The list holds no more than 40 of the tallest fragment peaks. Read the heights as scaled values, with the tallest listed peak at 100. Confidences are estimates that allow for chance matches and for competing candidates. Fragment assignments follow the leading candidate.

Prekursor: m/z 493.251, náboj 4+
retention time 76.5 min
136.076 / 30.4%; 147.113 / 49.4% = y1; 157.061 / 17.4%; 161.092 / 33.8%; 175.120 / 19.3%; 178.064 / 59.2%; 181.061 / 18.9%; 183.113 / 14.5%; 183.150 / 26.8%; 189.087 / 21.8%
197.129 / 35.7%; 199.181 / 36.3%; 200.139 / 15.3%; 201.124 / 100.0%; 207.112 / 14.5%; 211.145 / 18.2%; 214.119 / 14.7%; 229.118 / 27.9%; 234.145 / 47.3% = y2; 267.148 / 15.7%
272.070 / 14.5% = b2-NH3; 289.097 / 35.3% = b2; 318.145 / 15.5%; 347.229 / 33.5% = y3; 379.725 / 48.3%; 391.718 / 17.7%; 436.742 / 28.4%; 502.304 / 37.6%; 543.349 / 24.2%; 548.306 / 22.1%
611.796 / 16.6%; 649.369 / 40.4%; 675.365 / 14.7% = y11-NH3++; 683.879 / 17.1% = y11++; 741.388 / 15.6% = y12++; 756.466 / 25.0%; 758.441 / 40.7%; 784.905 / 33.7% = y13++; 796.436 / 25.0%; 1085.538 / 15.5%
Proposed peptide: C[Carbamidomethyl]QLSDQQVREELHISK
Confidence: 90%
Mods: carbamidomethylation on C1; Molecular formula: C81H136N26O29S; Protein: MICOS complex subunit MIC60-1 (immt-1, Q22505); Protein's organism: Caenorhabditis elegans; Neutral mass: 1968.975 Da; Residues whose order the peaks leave open: C1-Q2, Q6-H13

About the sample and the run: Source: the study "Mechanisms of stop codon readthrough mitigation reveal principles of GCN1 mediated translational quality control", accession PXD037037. The study's record names Caenorhabditis elegans and Homo sapiens. The peptides result from digestion with trypsin. Acquisition: HCD on Q Exactive HF.